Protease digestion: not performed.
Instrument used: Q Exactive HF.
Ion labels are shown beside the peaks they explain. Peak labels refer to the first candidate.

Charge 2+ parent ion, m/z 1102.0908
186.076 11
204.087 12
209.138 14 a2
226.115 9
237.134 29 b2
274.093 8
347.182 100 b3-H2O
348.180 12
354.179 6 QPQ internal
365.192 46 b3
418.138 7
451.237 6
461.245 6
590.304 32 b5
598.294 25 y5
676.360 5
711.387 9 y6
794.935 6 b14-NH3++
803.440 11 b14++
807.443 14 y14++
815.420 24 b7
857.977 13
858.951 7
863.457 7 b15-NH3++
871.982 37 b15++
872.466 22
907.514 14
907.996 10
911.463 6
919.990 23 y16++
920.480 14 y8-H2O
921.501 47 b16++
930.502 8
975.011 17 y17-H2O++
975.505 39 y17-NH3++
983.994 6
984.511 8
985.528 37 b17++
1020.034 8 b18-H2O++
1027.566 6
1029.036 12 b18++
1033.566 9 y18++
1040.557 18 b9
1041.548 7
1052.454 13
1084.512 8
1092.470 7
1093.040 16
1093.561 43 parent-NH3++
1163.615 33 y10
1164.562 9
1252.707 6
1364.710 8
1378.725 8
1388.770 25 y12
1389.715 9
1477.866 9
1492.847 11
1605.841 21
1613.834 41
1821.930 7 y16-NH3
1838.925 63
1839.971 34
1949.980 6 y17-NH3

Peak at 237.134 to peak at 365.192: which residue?
They sit 128.058 apart, and that matches glutamine (Q) (residue mass 128.059).

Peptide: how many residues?
Peptide length = 19 residues.

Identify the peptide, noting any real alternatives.
HVQPQPQPKPQVQLHVQSQ
Confidence: 99%

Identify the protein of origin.
Zyxin (ZYX, Q15942), residues 223 to 241.

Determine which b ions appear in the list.
b2, b3, b5, b7, b9, b14, b15, b16, b17 and b18.

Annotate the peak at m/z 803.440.
Assignment for m/z 803.440: b14++, i.e. the first 14 residues (HVQPQPQPKPQVQL), charge 2+.

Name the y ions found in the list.
y5, y6, y10, y12, y14, y16 and y18.